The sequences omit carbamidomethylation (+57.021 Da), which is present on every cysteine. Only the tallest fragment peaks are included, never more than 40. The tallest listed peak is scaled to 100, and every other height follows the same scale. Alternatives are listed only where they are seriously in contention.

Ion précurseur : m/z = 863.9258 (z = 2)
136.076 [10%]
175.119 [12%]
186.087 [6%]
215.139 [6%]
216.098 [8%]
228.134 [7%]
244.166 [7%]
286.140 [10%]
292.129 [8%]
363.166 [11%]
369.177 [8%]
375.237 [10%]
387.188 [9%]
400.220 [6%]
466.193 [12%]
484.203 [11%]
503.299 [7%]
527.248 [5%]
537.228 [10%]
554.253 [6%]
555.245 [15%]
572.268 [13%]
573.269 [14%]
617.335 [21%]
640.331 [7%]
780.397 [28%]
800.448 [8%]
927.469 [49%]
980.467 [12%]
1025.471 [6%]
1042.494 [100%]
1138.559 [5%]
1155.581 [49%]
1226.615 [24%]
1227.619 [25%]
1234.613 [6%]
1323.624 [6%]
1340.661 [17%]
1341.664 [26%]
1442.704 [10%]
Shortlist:
- GDLTNAIDFYNQSLR 99%
Formula: C75H115N21O26 | Calculated monoisotopic mass: 1725.8322 Da | Precursor error: +2.8 ppm | Matched intensity: 81% | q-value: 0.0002 | Source protein: STI1 domain-containing protein (SMACR_01394, A0A8S8ZUE7) | Stretches of unproven order: G1-L3, S13-L14
Annotation:
136.076 [10%] imm(Y)
175.119 [12%] y1
186.087 [6%] internal NA
215.139 [6%] internal LT
216.098 [8%] internal TN
228.134 [7%] unassigned
244.166 [7%] unassigned
286.140 [10%] b3
292.129 [8%] unassigned
363.166 [11%] unassigned
369.177 [8%] b4-H2O
375.237 [10%] y3
387.188 [9%] b4
400.220 [6%] internal LTNA
466.193 [12%] unassigned
484.203 [11%] b5-NH3
503.299 [7%] y4
527.248 [5%] unassigned
537.228 [10%] unassigned
554.253 [6%] b6-H2O
555.245 [15%] b6-NH3
572.268 [13%] b6
573.269 [14%] unassigned
617.335 [21%] y5
640.331 [7%] unassigned
780.397 [28%] y6
800.448 [8%] unassigned
927.469 [49%] y7
980.467 [12%] unassigned
1025.471 [6%] y8-NH3
1042.494 [100%] y8
1138.559 [5%] y9-NH3
1155.581 [49%] y9
1226.615 [24%] y10
1227.619 [25%] y10 iso1
1234.613 [6%] unassigned
1323.624 [6%] y11-NH3
1340.661 [17%] y11
1341.664 [26%] y11 iso1
1442.704 [10%] unassigned

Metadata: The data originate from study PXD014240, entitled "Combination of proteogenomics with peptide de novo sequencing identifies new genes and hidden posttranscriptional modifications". The biological material was derived from Sordaria macrospora. Sample details: strain: R19027 (wild type); genotype: wild type; genome: PRJNA391581; material: mycelium; time: 7 days; medium: BMM liquid medium; method: trypsin digestion, pH 8. The protease used was trypsin.